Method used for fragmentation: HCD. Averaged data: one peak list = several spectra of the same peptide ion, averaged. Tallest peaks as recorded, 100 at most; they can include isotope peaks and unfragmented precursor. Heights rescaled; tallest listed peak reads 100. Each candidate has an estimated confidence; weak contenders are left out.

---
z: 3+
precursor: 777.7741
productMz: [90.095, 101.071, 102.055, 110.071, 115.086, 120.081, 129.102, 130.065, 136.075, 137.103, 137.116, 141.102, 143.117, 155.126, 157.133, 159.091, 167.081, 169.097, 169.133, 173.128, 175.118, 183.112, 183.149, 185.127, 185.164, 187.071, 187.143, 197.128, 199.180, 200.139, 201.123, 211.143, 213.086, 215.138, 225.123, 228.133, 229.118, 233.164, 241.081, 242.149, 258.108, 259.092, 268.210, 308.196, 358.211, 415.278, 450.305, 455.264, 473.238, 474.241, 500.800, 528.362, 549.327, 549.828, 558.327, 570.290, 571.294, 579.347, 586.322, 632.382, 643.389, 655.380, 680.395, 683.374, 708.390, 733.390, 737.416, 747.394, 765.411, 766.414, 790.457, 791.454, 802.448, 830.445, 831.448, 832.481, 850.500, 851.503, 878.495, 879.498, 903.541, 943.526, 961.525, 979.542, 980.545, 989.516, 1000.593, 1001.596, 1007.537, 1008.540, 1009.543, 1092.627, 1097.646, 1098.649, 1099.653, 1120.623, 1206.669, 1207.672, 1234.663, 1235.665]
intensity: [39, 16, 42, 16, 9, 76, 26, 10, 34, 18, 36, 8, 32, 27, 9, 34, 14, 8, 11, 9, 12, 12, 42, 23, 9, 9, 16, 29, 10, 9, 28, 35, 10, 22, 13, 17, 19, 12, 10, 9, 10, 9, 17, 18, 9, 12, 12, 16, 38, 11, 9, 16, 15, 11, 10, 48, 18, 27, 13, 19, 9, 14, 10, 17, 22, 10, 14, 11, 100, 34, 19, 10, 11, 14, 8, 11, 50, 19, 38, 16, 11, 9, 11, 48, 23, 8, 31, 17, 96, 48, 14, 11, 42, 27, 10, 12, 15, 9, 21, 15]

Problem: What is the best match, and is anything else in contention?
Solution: R[Label:13C(6)15N(4)]LGIEEGIELNPPLFDLFLK[Label:13C(6)15N(2)]
Probability: 99%

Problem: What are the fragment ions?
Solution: immonium E = 102.06, immonium F = 120.08, y1-H2O = 137.12, y1 = 155.13, y2 = 268.21, internal PPL = 308.20, internal PLF = 358.21, y3 = 415.28, b4 = 450.31, internal PPLF = 455.26, internal PLFD = 473.24, internal PLFD isotope = 474.24, y8++ = 500.80, y4 = 528.36, y9++ = 549.33, y9++ isotope = 549.83, internal PPLFD = 570.29, internal PPLFD isotope = 571.29, b5 = 579.35, internal PLFDL = 586.32, y5 = 643.39, a6 = 680.40, internal PPLFDL = 683.37, b6 = 708.39, internal PLFDLF = 733.39, a7 = 737.42, b7-H2O = 747.39, b7 = 765.41, b7 isotope = 766.41, y6 = 790.46, y6 isotope = 791.45, a8 = 850.50, a8 isotope = 851.50, b8 = 878.50, b8 isotope = 879.50, y7 = 903.54, a9 = 979.54, a9 isotope = 980.55, y8 = 1000.59, y8 isotope = 1001.60, b9 = 1007.54, b9 isotope = 1008.54, b9 2nd isotope = 1009.54, a10 = 1092.63, y9 = 1097.65, y9 isotope = 1098.65, y9 2nd isotope = 1099.65, b10 = 1120.62, a11 = 1206.67, a11 isotope = 1207.67, b11 = 1234.66, b11 isotope = 1235.67

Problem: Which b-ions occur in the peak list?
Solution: b4, b5, b6, b7, b8, b9, b10 and b11.